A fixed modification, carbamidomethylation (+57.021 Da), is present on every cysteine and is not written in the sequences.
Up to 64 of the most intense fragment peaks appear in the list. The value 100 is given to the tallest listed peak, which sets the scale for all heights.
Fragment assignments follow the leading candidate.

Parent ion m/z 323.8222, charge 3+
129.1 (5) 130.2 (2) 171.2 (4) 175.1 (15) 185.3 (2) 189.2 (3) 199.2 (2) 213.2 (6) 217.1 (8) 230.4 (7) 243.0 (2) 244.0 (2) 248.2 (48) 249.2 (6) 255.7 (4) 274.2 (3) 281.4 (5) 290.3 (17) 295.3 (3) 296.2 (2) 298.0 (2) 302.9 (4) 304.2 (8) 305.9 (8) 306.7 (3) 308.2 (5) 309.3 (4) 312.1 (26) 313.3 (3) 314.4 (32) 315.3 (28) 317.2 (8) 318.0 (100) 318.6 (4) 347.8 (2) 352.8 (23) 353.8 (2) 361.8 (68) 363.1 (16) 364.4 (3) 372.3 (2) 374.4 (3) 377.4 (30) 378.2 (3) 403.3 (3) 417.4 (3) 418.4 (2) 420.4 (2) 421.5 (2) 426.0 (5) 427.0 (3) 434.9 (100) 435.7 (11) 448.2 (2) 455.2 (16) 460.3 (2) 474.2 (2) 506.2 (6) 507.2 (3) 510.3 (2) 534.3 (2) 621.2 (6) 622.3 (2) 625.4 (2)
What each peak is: 248.2 y2 +TK; 363.1 y3 +D; 510.3 y4 +F; 377.4 y6 2+ +KD; 434.9 y7 2+ +D; 290.3 y7 3+; 217.1 b2 +TD; 361.8 b6 2+; 352.8 b6-H2O 2+; 317.2 a3; 318.0 precursor-H2O 3+
Candidates:
#1 TDKDFDTK: 99%
Observed mass: 968.445 Da
Residues the ladder does not order: K3-D4, T7-K8

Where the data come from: Taxonomy: Magallana gigas. Sample details: material: gill mitochondria; extract: phosphoprotein-enriched mitochondrial proteins. The protein sample was treated with trypsin for digestion. The experiment used CID for fragmentation. Low-resolution MS/MS; allow 0.5 m/z on fragment masses.